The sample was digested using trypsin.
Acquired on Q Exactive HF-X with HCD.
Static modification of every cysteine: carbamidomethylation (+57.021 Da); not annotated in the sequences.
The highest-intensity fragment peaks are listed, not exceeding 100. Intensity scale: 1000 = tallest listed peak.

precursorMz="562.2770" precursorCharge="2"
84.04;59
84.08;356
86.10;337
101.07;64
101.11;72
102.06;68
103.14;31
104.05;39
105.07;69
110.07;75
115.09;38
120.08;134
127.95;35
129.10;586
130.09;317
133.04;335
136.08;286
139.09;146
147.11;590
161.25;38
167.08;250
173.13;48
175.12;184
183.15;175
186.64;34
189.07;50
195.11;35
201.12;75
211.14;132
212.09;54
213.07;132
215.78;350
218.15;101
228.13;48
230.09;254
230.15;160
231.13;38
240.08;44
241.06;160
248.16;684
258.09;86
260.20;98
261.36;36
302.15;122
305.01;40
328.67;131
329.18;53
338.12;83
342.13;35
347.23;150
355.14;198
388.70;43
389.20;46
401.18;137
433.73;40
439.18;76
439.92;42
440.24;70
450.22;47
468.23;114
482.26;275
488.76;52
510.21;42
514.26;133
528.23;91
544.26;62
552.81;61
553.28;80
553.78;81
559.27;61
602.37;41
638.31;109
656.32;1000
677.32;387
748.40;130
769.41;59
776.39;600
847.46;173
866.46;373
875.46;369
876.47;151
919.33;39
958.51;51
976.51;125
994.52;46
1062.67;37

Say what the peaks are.
| m/z | ion |
|---|---|
| 147.11 | y1 |
| 218.15 | y2 |
| 559.27 | y5 |
| 656.32 | y6 |
| 328.67 | y6++ |
| 769.41 | y7 |
| 866.46 | y8 |
| 433.73 | y8++ |
| 482.26 | y9++ |
| 258.09 | b2 |
| 355.14 | b3 |
| 468.23 | b4 |
| 129.10 | y1-H2O |
| 130.09 | y1-NH3 |
| 201.12 | y2-NH3 |
| 329.18 | y3-H2O |
| 638.31 | y6-H2O |
| 240.08 | b2-H2O |
| 450.22 | b4-H2O |
| 133.04 | a1 |
| 230.09 | a2 |
| 440.24 | a4 |
| 342.13 | internal-PDE |
| 439.18 | internal-PPDE |
| 84.04 | imm(E-H2O) |
| 84.08 | imm(K-NH3) |
| 86.10 | imm(L/I) |
| 101.11 | imm(K) |
| 102.06 | imm(E) |

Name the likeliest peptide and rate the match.
CPPLPPDEAK [confident, 99%]

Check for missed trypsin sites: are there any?
Missed cleavages: none.

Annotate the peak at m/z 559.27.
Ion y5 is the peak at m/z 559.27: the last 5 residues (PDEAK), charge 1+.

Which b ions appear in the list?
b2, b3 and b4.

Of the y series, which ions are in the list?
y1, y2, y5, y6, y7, y8 and y9.